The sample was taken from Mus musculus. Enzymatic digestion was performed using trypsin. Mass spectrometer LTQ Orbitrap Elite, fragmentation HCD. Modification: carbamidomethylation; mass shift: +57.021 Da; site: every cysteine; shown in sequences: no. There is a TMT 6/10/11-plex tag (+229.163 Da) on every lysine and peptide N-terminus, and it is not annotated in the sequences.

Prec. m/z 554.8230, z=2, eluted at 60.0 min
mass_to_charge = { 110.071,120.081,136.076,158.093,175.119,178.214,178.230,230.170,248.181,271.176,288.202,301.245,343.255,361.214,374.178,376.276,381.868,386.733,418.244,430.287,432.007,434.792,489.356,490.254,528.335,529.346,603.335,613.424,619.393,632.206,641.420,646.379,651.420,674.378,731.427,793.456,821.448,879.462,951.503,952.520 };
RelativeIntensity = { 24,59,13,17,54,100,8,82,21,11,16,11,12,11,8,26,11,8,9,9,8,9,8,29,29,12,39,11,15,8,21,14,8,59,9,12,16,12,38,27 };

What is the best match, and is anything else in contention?
MELAFLR (99%)

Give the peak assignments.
{"120.081": "imm F", "158.093": "y1-NH3", "175.119": "y1", "230.170": "whole tag", "271.176": "y2-NH3", "288.202": "y2", "361.214": "b1", "418.244": "y3-NH3", "490.254": "b2", "603.335": "b3", "619.393": "y5", "646.379": "a4", "674.378": "b4", "821.448": "b5"}

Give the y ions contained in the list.
y1, y2 and y5.

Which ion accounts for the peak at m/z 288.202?
m/z: 288.202 | Ion: y2 | Description: the last 2 residues (LR), charge 1+